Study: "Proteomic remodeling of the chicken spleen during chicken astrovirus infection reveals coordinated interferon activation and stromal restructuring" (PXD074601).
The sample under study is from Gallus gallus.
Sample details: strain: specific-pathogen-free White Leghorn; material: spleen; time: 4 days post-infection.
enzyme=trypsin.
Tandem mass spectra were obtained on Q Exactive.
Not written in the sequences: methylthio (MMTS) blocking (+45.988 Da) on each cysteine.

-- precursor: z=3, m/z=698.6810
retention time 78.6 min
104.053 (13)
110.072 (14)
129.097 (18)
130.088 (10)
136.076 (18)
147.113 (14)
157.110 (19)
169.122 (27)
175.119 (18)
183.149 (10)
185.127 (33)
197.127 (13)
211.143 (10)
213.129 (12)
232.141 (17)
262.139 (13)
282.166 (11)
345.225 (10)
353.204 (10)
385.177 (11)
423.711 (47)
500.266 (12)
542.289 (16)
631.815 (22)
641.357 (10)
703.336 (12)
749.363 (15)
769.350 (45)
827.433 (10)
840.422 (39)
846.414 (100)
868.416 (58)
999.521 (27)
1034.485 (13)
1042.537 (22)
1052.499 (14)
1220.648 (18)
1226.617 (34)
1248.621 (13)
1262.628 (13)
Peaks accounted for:
ion	m/z
y1	175.119
y3	345.225
y7	749.363
y8	846.414
y8 2+	423.711
y10	1042.537
y12	1226.617
y17 2+	840.422
b7	769.350
b7 2+	385.177
b8	868.416
b10	1052.499
b12	1248.621
y1-H2O	157.110
b10-H2O	1034.485
VP internal	197.127
imm. M	104.053
Candidates, best first:
* REEGPEAVPSPVPGMTDAVR	0.90
Calculated mass: 2093.0212 Da
Error: +0.0 ppm
Intensity explained: 58%
Backbone bonds with an ion: 8 of 19
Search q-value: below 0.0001
Order taken from the database: R1-E3, G4-A7, P9-S10, P11-V12, G14-D17, A18-V19